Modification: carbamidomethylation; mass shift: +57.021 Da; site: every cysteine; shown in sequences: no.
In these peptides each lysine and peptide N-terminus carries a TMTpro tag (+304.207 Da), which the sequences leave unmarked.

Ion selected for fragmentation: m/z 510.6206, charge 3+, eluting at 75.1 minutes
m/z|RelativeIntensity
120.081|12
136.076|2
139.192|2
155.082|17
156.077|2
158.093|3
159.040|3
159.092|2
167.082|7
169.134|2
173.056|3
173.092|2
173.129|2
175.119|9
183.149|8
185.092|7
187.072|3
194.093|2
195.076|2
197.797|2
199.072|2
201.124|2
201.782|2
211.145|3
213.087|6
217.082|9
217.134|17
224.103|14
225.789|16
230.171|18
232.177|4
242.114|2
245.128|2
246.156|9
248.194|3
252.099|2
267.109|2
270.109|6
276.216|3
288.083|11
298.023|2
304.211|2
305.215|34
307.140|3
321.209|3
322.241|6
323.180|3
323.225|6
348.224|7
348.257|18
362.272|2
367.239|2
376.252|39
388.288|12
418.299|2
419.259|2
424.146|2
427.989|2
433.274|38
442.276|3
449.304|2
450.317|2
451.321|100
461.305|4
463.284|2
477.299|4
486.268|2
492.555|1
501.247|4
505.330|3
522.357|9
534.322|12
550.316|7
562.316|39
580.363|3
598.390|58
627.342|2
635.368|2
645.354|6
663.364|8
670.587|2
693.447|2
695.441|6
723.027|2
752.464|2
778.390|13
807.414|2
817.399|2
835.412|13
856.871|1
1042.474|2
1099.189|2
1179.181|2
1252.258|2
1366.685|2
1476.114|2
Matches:
#1 AGETDGPFK	high, 99%
Modified residues: only the fixed ones
Monoisotopic mass: 1528.8383 Da
Precursor mass error: +1.1 ppm
Intensity explained: 64%
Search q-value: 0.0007
Source protein: Mannose-P-dolichol utilization defect 1 protein (Mpdu1, A6HFS6)
Location: 2-10
Precursor neutral mass: 1528.840 Da
Peak annotations: 451.321 y1+ | 598.390 y2+ | 695.441 y3+ | 348.224 y3++ | 752.464 y4+ | 376.252 b1+ | 433.274 b2+ | 562.316 b3+ | 663.364 b4+ | 778.390 b5+ | 835.412 b6+ | 645.354 b4-H2O+ | 817.399 b6-H2O+ | 348.257 a1+ | 534.322 a3+ | 635.368 a4+ | 807.414 a6+ | 155.082 internal GP | 173.056 internal DG | 187.072 internal GE | 199.072 internal TD-H2O | 217.082 internal TD | 217.134 internal PF-CO | 245.128 internal PF | 270.109 internal DGP | 120.081 immonium F | 305.215 intact tag

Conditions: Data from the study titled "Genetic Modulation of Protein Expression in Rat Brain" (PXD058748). The biological material was derived from Rattus norvegicus. Recorded for this sample: material: whole brain. The protease used was trypsin. Note that the data were acquired on Orbitrap Fusion with HCD fragmentation.